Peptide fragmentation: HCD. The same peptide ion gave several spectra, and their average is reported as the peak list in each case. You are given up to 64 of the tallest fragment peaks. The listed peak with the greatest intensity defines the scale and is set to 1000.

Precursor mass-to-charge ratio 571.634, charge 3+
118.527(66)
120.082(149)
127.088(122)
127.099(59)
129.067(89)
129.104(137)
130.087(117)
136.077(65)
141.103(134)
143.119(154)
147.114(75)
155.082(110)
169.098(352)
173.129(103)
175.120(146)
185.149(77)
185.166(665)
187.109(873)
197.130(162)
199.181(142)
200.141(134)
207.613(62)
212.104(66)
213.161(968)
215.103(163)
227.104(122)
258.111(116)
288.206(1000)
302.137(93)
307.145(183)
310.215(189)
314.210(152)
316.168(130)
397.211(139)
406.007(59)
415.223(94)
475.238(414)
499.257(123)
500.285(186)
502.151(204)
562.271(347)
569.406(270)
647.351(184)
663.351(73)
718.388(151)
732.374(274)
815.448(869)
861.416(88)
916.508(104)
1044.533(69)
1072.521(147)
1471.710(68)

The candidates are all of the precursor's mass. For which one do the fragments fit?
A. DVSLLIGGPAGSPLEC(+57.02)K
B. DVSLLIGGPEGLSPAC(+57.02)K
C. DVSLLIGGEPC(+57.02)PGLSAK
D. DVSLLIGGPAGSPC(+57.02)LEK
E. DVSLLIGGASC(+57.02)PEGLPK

B: DVSLLIGGPEGLSPAC(+57.02)K. The counts of b and y ions that match are 7 for A, 10 for B, 6 for C, 6 for D and 5 for E.

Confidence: very strong
Labelled peaks:
y1	147.114
y2	307.145
y4	475.238
y5	562.271
y7	732.374
y8	861.416
y11	1072.521
b2	215.103
b3	302.137
b4	415.223
y1-H2O	129.104
y1-NH3	130.087
y10-H2O²⁺	499.257
b4-H2O	397.211
a2	187.109
int. GGP	212.104
int. SLL	314.210